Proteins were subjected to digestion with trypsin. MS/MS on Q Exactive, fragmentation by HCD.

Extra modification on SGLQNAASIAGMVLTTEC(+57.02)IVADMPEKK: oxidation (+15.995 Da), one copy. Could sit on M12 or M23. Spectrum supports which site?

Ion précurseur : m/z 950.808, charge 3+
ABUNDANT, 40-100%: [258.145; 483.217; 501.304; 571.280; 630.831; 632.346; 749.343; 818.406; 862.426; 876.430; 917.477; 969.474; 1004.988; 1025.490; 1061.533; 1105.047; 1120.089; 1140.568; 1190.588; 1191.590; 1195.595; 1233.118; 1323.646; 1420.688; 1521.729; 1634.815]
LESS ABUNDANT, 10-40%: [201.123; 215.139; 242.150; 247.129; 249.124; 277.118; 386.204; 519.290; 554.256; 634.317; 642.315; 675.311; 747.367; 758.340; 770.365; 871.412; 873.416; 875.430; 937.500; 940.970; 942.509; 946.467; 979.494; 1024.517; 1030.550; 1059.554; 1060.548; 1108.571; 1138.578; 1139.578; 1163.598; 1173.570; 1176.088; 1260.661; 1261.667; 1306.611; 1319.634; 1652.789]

Modification at M12 explains y5 at 632.346, y7 at 818.406 and y13 at 1521.729; modification at M23 does not. The site is M12, and the peptide is written SGLQNAASIAGM(+15.99)VLTTEC(+57.02)IVADMPEKK.

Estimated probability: 0.99
Ion assignments: 1140.568: y21^2, 632.346: y5, 1521.729: y13, 1105.047: y20^2, 818.406: y7, 501.304: y4, 1191.590: y10+i, 1004.988: y18^2, 1190.588: y10, 1233.118: y23^2, 969.474: y17^2, 1061.533: y19^2, 917.477: y8, 1634.815: y14, 258.145: b3, 1420.688: y12, 571.280: b6, 483.217: b5-17, 554.256: b6-17, 1176.088: y22^2, 201.123: internal-SI, 1108.571: y21-64^2, 1319.634: y11, 747.367: y6, 242.150: y4-18^2, 1030.550: y9, 386.204: b4, 642.315: b7, 215.139: internal-LT, 1173.570: y10-17, 940.970: y16^2